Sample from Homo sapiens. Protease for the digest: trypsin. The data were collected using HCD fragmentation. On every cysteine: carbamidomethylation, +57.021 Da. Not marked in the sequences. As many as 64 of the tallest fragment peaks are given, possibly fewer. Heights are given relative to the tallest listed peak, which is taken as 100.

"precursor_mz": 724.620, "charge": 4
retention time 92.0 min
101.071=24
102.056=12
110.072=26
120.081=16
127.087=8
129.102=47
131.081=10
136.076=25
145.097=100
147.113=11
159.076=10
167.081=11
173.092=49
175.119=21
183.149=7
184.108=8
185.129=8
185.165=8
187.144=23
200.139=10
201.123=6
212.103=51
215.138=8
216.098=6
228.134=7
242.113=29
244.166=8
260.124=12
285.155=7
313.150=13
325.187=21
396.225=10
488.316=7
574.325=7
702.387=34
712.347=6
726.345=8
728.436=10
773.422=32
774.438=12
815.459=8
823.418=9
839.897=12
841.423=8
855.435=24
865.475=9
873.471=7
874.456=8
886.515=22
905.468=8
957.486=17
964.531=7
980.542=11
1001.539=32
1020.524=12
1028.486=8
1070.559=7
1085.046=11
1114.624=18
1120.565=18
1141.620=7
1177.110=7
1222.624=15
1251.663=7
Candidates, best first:
1. TASAPNLAETEKETAEHLDLAGASSRPK at M+1 (90%)
Share of listed intensity explained: 68%
Bond coverage: 17 of 27
Protein: Liprin-beta-1 (PPFIBP1, Q86W92)
Precursor neutral mass: 2894.451 Da (M+1 peak)
Matched peaks: 102.056 is immonium E, 110.072 is immonium H, 129.102 is y1-H2O, 131.081 is int. AS-CO, 145.097 is a2, 147.113 is y1, 159.076 is int. AS, 173.092 is b2, 184.108 is int. PN-CO, 185.129 is int. LA, 200.139 is int. NL-CO, 212.103 is int. PN, 216.098 is int. GAS, 228.134 is int. NL, 242.113 is b3-H2O, 244.166 is y2, 260.124 is b3, 313.150 is b4-H2O, 325.187 is int. PNL, 396.225 is int. APNL, 574.325 is y5, 702.387 is y7, 773.422 is y8, 841.423 is y16++, 855.435 is b9, 886.515 is y9, 905.468 is y17++, 1001.539 is y10, 1020.524 is y19++, 1085.046 is y20++, 1114.624 is y11, 1120.565 is y21++, 1177.110 is y22++, 1251.663 is y12